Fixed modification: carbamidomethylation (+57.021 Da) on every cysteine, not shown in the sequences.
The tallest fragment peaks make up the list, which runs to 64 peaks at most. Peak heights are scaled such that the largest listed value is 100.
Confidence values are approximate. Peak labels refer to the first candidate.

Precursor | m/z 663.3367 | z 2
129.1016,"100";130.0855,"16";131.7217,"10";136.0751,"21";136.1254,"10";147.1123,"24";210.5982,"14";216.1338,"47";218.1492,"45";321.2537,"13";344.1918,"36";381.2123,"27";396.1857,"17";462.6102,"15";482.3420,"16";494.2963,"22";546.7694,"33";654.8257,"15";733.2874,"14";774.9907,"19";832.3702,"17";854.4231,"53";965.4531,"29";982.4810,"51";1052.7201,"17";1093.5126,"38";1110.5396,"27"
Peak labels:
  129.1016 y1-H2O
  130.0855 y1-NH3
  136.0751 imm. Y
  147.1123 y1
  216.1338 b2
  218.1492 y2
  344.1918 b3
  381.2123 y3
  494.2963 y4
  546.7694 y10-H2O++
  654.8257 precursor-NH3++
  832.3702 b8
  854.4231 y8
  965.4531 y9-NH3
  982.4810 y9
  1093.5126 y10-NH3
  1110.5396 y10
Candidates: {"SKQQGSSELYAK": 0.99}
Calculated monoisotopic mass: 1324.6623 Da | Mass error: -2.6 ppm | Explained intensity: 80% | Protein match: NAD-dependent epimerase/dehydratase (Fjoh_0551, A5FMI2) | Location: 190-201 | Measured neutral mass: 1324.659 Da

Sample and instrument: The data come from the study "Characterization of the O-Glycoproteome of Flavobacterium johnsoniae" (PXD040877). Sample organism: Flavobacterium johnsoniae UW101. Experimental condition: strain: UW101; extract: SDS-PAGE gel bands, trypsin digest. Protein cleavage by trypsin. The peptides were measured on Orbitrap Fusion Lumos.